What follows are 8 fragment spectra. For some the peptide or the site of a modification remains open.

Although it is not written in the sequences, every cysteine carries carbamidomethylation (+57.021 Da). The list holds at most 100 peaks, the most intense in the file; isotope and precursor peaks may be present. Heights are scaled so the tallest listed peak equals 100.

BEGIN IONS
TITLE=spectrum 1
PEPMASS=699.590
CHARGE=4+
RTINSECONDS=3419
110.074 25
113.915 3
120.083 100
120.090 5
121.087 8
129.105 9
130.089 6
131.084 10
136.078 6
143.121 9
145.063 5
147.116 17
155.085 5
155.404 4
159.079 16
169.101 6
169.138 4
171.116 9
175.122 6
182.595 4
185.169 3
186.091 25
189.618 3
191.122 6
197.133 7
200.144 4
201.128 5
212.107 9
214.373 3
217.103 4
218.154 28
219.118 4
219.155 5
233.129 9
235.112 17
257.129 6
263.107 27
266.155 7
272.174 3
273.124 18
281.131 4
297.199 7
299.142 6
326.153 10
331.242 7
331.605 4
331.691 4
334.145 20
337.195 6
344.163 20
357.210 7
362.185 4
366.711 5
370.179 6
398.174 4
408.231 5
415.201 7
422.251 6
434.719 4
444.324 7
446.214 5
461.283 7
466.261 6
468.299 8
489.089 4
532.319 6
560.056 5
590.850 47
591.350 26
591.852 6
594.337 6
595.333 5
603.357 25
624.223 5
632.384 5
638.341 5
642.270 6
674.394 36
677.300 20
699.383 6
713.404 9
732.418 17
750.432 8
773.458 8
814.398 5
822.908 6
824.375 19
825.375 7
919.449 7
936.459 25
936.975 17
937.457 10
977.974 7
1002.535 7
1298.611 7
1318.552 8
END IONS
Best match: ASGQAFDFVLDLHNTTANMGTCLIAK - probable, 90%
Share of listed intensity explained: 40% | Observed mass: 2794.331 Da | Order taken from the database: A1-S2, G3-Q4, F6-D7, L10-C22
Peak annotations:
110.074 → immonium H
120.083 → immonium F
121.087 → immonium F isotope
129.105 → y1-H2O
130.089 → y1-NH3
131.084 → a2
147.116 → y1
159.079 → b2
200.144 → y2-H2O
201.128 → y2-NH3
218.154 → y2
219.155 → y2 isotope
257.129 → internal GQA
273.124 → internal SGQ
326.153 → b4-H2O
331.242 → y3
334.145 → internal AFD
344.163 → b4
398.174 → b5-NH3
415.201 → b5
444.324 → y4
677.300 → b7
824.375 → b8
825.375 → b8 isotope
936.975 → y17 2+

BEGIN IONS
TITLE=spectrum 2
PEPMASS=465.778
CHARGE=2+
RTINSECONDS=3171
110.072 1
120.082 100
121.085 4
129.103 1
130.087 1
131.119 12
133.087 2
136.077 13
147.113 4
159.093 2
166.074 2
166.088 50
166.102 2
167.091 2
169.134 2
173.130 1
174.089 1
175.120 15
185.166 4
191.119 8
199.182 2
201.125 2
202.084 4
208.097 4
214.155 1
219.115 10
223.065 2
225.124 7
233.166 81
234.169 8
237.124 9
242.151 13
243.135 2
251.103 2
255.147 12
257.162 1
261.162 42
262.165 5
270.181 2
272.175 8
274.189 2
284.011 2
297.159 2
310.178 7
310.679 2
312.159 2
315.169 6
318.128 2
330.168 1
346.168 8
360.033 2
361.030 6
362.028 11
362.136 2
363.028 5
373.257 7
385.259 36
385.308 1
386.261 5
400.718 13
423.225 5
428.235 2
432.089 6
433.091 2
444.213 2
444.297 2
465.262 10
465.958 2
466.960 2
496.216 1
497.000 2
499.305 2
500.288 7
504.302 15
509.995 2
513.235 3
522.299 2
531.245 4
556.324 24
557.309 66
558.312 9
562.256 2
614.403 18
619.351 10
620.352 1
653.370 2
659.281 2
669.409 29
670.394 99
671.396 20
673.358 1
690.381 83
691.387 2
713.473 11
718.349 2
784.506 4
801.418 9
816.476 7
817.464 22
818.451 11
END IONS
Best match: LFIGN[Deamidated]LPR - secure, 99%
Share of listed intensity explained: 52% | Observed mass: 929.541 Da | Order taken from the database: none
Peak annotations:
120.082 → immonium F
121.085 → immonium F isotope
175.120 → y1
233.166 → a2
234.169 → a2 isotope
255.147 → y2-NH3
261.162 → b2
262.165 → b2 isotope
272.175 → y2
385.259 → y3
386.261 → y3 isotope
400.718 → y7-NH3 2+
500.288 → y4
557.309 → y5
558.312 → y5 isotope
653.370 → y6-NH3
670.394 → y6
671.396 → y6 isotope
817.464 → y7

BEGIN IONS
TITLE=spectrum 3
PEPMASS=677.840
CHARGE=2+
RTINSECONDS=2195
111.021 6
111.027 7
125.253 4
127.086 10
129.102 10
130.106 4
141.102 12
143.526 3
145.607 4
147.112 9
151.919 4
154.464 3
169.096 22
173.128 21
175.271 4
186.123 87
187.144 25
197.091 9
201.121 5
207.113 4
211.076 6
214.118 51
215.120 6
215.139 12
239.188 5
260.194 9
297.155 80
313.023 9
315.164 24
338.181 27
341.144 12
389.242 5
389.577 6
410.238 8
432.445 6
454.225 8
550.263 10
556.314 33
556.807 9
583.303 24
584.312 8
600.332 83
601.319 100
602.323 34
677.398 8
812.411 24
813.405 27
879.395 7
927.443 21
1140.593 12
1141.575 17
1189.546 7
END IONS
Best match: NVTLN[Deamidated]PDPNEIK - probable, 85%; NVTLNPDPN[Deamidated]EIK - outside chance, 15%
The site of the modification is ambiguous.
Share of listed intensity explained: 59% | Observed mass: 1353.665 Da | Order taken from the database: N1-V2, P6-D7, P8-N9
Peak annotations (first sequence):
129.102 → y1-H2O
147.112 → y1
173.128 → internal VT-CO
186.123 → a2
187.144 → internal TL-CO
197.091 → b2-NH3
201.121 → internal VT
214.118 → b2
215.120 → b2 isotope
215.139 → internal TL
260.194 → y2
297.155 → b3-H2O
315.164 → b3
341.144 → internal PNE
389.242 → y3
410.238 → b4-H2O
454.225 → internal PNEI
583.303 → y5-NH3
584.312 → y5-NH3 isotope
600.332 → y5
812.411 → y7
927.443 → y8
1141.575 → y10

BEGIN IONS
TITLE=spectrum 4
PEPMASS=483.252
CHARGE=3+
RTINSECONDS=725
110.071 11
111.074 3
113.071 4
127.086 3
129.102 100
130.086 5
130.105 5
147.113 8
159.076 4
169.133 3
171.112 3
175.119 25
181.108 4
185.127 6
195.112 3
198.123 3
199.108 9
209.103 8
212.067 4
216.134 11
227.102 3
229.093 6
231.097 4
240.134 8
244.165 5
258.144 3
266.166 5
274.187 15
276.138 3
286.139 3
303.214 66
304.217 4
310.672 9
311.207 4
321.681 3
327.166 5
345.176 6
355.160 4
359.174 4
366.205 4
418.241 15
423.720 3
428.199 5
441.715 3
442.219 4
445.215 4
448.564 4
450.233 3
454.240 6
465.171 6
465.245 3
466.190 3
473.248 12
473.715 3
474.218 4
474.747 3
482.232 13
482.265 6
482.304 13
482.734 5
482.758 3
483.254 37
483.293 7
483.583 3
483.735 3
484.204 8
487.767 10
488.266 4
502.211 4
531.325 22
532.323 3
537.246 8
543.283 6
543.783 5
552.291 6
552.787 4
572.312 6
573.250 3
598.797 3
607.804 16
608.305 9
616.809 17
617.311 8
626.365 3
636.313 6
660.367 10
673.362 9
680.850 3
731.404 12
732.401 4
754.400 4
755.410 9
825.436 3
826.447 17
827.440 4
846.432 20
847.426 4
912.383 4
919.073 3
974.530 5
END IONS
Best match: SKEEKDAELDKR - secure, 99%
Share of listed intensity explained: 48% | Observed mass: 1446.734 Da | Order taken from the database: none
Peak annotations:
175.119 → y1
198.123 → b2-H2O
199.108 → b2-NH3
216.134 → b2
240.134 → internal KE-H2O
258.144 → internal KE
266.166 → y4 2+
303.214 → y2
304.217 → y2 isotope
321.681 → y5-H2O 2+
327.166 → b3-H2O
345.176 → b3
359.174 → b6 2+
366.205 → y6 2+
418.241 → y3
423.720 → y7 2+
454.240 → y11 3+
474.218 → b4
483.254 → precursor 3+
487.767 → y8 2+
488.266 → y8 2+ isotope
502.211 → internal EEKD
531.325 → y4
532.323 → y4 isotope
543.283 → y9-H2O 2+
543.783 → y9-H2O 2+ isotope
552.291 → y9 2+
552.787 → y9 2+ isotope
607.804 → y10-H2O 2+
608.305 → y10-H2O 2+ isotope
616.809 → y10 2+
617.311 → y10 2+ isotope
660.367 → y5
680.850 → y11 2+
731.404 → y6
732.401 → y6 isotope
846.432 → y7
974.530 → y8

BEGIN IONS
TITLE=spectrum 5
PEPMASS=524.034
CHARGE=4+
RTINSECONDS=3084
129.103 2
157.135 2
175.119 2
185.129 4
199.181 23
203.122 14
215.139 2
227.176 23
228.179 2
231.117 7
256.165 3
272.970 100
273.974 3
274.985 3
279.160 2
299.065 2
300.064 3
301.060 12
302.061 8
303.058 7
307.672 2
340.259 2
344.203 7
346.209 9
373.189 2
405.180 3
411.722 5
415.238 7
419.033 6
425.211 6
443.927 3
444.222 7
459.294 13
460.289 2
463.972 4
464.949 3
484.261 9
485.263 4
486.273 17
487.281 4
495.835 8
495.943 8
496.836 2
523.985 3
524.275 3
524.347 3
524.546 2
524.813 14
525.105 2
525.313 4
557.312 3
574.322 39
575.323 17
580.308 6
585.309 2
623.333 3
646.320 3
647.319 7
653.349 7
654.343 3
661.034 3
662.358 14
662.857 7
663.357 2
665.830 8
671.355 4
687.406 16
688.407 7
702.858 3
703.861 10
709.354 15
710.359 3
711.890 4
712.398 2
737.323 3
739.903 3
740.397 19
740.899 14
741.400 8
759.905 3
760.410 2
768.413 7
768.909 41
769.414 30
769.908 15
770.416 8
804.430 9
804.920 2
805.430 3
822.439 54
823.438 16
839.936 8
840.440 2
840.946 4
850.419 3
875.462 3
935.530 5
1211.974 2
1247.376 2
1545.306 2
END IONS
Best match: MVLAAAGGVEHQ[Deamidated]QLLDLAQK - uncertain, 55%; MVLAAAGGVEHQQ[Deamidated]LLDLAQK - uncertain, 45%
The site of the modification is ambiguous.
Observed mass: 2092.107 Da
Peak annotations (first sequence):
129.103 → y1-H2O
203.122 → a2
231.117 → b2
256.165 → internal LAA
344.203 → b3
346.209 → y3
415.238 → b4
459.294 → y4
486.273 → b5
487.281 → b5 isotope
557.312 → b6
574.322 → y5
575.323 → y5 isotope
647.319 → b13 2+
653.349 → b8-H2O
662.358 → y11 2+
662.857 → y11 2+ isotope
663.357 → y11 2+ 2nd isotope
671.355 → b8
687.406 → y6
688.407 → y6 isotope
703.861 → b14 2+
711.890 → y12 2+
712.398 → y12 2+ isotope
740.397 → y13 2+
740.899 → y13 2+ isotope
741.400 → y13 2+ 2nd isotope
759.905 → y14-H2O 2+
760.410 → y14-H2O 2+ isotope
768.909 → y14 2+
769.414 → y14 2+ isotope
804.430 → y15 2+
839.936 → y16 2+
840.440 → y16 2+ isotope
840.946 → y16 2+ 2nd isotope
875.462 → y17 2+

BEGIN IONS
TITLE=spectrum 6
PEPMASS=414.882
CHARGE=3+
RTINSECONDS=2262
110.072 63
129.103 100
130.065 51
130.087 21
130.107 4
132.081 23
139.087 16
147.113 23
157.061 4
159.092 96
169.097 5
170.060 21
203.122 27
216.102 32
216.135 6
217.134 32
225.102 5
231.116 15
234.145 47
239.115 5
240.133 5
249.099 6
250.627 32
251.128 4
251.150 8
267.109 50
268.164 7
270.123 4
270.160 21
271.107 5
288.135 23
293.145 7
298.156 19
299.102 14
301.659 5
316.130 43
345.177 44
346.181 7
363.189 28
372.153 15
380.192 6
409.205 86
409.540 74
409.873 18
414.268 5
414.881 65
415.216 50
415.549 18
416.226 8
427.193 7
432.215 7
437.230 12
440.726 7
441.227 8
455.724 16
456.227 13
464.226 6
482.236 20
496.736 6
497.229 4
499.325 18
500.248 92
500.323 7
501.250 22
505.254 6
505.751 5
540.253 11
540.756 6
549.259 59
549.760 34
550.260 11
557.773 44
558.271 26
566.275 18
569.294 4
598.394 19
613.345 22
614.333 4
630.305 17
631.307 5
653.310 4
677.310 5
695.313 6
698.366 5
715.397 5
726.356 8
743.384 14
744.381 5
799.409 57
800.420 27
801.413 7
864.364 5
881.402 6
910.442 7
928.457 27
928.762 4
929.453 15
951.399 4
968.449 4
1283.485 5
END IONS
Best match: KWEWLHESK - secure, 99%
Share of listed intensity explained: 77% | Observed mass: 1241.624 Da | Order taken from the database: none
Peak annotations:
110.072 → immonium H
129.103 → y1-H2O
130.087 → y1-NH3
130.107 → y1-H2O isotope
147.113 → y1
159.092 → immonium W
216.135 → y2-H2O
234.145 → y2
239.115 → internal HE-CO
249.099 → internal HE-H2O
250.627 → y4 2+
251.128 → y4 2+ isotope
251.150 → internal LH
267.109 → internal HE
288.135 → internal WE-CO
298.156 → b2-NH3
316.130 → internal WE
345.177 → y3-H2O
346.181 → y3-H2O isotope
363.189 → y3
380.192 → internal LHE
409.205 → precursor-NH3 3+
409.540 → precursor-NH3 3+ isotope
409.873 → precursor-NH3 3+ 2nd isotope
414.881 → precursor 3+
415.216 → precursor 3+ isotope
415.549 → precursor 3+ 2nd isotope
427.193 → b3-NH3
432.215 → b6-NH3 2+
437.230 → internal WLH
440.726 → b6 2+
441.227 → b6 2+ isotope
455.724 → y7-H2O 2+
456.227 → y7-H2O 2+ isotope
482.236 → y4-H2O
496.736 → b7-NH3 2+
500.248 → y4
501.250 → y4 isotope
505.254 → b7 2+
540.253 → b8-NH3 2+
540.756 → b8-NH3 2+ isotope
549.259 → y8-NH3 2+
549.760 → y8-NH3 2+ isotope
550.260 → y8-NH3 2+ 2nd isotope
557.773 → y8 2+
558.271 → y8 2+ isotope
566.275 → internal EWLH
630.305 → b4
631.307 → b4 isotope
715.397 → a5
726.356 → b5-NH3
743.384 → b5
744.381 → b5 isotope
799.409 → y6
800.420 → y6 isotope
910.442 → y7-H2O
928.457 → y7
929.453 → y7 isotope

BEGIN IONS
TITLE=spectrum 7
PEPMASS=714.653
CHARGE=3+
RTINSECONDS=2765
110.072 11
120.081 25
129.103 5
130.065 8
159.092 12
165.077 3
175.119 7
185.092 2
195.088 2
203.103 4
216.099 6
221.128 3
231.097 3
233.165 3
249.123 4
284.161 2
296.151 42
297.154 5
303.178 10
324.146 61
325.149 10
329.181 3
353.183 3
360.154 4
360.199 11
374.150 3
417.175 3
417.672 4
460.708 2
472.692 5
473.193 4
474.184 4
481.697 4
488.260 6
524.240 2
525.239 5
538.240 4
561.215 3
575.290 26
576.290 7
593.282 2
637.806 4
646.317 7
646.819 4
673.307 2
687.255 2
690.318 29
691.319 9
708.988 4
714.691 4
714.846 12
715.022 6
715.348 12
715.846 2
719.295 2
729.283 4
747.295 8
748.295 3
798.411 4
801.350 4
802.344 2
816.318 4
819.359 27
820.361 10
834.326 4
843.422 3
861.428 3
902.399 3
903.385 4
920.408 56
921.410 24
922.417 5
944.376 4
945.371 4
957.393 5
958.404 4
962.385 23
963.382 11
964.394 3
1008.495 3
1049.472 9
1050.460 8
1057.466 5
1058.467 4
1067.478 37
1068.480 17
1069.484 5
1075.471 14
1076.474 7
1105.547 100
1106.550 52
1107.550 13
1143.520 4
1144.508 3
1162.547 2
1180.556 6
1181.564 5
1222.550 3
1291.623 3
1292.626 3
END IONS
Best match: N[Deamidated]DKDSWSQLFTEDSQGQR - secure, 99%
Share of listed intensity explained: 54% | Observed mass: 2140.937 Da | Order taken from the database: N1-D4
Peak annotations:
120.081 → immonium F
159.092 → immonium W
175.119 → y1
203.103 → internal TE-CO
216.099 → internal SQ
221.128 → internal FT-CO
231.097 → internal TE
249.123 → internal FT
303.178 → y2
329.181 → internal SQL
360.199 → y3
374.150 → b6 2+
417.672 → b7 2+
460.708 → y8 2+
472.692 → b8-H2O 2+
473.193 → b8-H2O 2+ isotope
474.184 → b4
481.697 → b8 2+
488.260 → y4
525.239 → y9-H2O 2+
538.240 → b9 2+
561.215 → b5
575.290 → y5
576.290 → y5 isotope
690.318 → y6
691.319 → y6 isotope
729.283 → b6-H2O
747.295 → b6
748.295 → b6 isotope
801.350 → y7-H2O
816.318 → b7-H2O
819.359 → y7
820.361 → y7 isotope
834.326 → b7
902.399 → y8-H2O
903.385 → y8-NH3
920.408 → y8
921.410 → y8 isotope
922.417 → y8 2nd isotope
944.376 → b8-H2O
962.385 → b8
963.382 → b8 isotope
964.394 → b8 2nd isotope
1049.472 → y9-H2O
1057.466 → b9-H2O
1058.467 → b9-H2O isotope
1067.478 → y9
1068.480 → y9 isotope
1069.484 → y9 2nd isotope
1075.471 → b9
1076.474 → b9 isotope
1162.547 → y10-H2O
1180.556 → y10
1181.564 → y10 isotope
1222.550 → b10

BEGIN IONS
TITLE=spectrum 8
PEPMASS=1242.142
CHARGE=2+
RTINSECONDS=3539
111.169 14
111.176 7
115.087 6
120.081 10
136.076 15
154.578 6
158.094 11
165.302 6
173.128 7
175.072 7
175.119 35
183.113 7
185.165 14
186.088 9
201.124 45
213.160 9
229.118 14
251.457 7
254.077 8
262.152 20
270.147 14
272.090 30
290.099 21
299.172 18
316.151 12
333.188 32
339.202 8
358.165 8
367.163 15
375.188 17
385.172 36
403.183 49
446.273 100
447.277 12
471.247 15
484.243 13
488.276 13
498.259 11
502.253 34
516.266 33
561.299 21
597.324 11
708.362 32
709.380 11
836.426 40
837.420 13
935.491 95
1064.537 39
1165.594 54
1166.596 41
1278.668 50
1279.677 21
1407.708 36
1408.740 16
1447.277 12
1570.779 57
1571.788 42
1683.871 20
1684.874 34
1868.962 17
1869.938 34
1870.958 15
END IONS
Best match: LSSDIVGQLYELTEVQFDLASR - secure, 99%
Share of listed intensity explained: 83% | Observed mass: 2482.269 Da | Order taken from the database: L1-S2, S3-D4, G7-Q8
Peak annotations:
120.081 → immonium F
136.076 → immonium Y
158.094 → y1-NH3
173.128 → a2
175.072 → internal SS
175.119 → y1
183.113 → b2-H2O
185.165 → internal IV-CO
186.088 → internal GQ
201.124 → b2
213.160 → internal IV
229.118 → internal DI
262.152 → y2
270.147 → b3-H2O
272.090 → internal SSD-H2O
290.099 → internal SSD
299.172 → internal GQL
316.151 → internal SDI
333.188 → y3
375.188 → a4
385.172 → b4-H2O
403.183 → b4
446.273 → y4
447.277 → y4 isotope
488.276 → a5
498.259 → b5-H2O
516.266 → b5
561.299 → y5
597.324 → b6-H2O
708.362 → y6
836.426 → y7
935.491 → y8
1064.537 → y9
1165.594 → y10
1166.596 → y10 isotope
1278.668 → y11
1279.677 → y11 isotope
1407.708 → y12
1570.779 → y13
1571.788 → y13 isotope
1683.871 → y14
1684.874 → y14 isotope
1868.962 → y16

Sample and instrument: Source organism: Homo sapiens. The enzyme used for digestion was trypsin. The method of fragmentation was HCD.